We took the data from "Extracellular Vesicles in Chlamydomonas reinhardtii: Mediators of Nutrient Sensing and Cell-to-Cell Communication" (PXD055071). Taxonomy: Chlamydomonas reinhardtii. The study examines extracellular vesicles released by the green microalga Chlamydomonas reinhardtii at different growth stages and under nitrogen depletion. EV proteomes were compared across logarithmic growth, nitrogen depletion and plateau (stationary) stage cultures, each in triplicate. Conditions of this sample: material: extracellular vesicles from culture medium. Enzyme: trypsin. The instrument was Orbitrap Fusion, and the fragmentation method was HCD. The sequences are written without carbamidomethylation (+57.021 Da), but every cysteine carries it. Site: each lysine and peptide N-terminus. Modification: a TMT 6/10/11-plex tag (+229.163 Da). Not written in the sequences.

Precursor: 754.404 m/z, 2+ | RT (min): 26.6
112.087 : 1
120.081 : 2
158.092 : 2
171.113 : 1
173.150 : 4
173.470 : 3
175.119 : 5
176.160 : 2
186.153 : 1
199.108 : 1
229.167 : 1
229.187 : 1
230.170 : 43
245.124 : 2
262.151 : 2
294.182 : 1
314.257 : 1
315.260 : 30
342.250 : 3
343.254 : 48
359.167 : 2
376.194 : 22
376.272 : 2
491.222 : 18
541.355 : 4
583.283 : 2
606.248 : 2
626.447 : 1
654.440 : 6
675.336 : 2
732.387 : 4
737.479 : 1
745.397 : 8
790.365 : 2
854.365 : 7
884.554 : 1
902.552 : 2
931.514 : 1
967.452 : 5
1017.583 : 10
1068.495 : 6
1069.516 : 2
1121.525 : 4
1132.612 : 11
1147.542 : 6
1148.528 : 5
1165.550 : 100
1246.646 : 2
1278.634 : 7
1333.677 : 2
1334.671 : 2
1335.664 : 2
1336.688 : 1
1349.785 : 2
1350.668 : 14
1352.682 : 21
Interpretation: LPTLTFDDNSR, probability 99%
PTMs: only the fixed ones | Bond coverage: 9 of 10 | Neutral mass: 1506.793 Da | Order not shown by the fragments: T5-F6
Ions assigned: 1165.550 [y(10)], 343.254 [b(1)], 230.170 [intact tag], 315.260 [a(1)], 376.194 [y(3)], 491.222 [y(4)], 1132.612 [b(8)], 1017.583 [b(7)], 745.397 [precursor-18^2+], 854.365 [y(7)], 1147.542 [y(10)-18], 1068.495 [y(9)], 654.440 [b(4)], 175.119 [y(1)], 967.452 [y(8)], 1148.528 [y(10)-17], 541.355 [b(3)], 359.167 [y(3)-17], 1335.664 [b(10) 13C2], 606.248 [y(5)], 1334.671 [b(10) 13C], 245.124 [y(2)-17], 583.283 [y(10)^2+], 1333.677 [b(10)], 262.151 [y(2)], 120.081 [Imm-F], 158.092 [y(1)-17], 1246.646 [b(9)], 675.336 [internal PTLTFD], 902.552 [b(6)], 626.447 [a(4)], 737.479 [b(5)-18], 171.113 [internal PT-28], 199.108 [internal PT], 112.087 [Imm-R-17]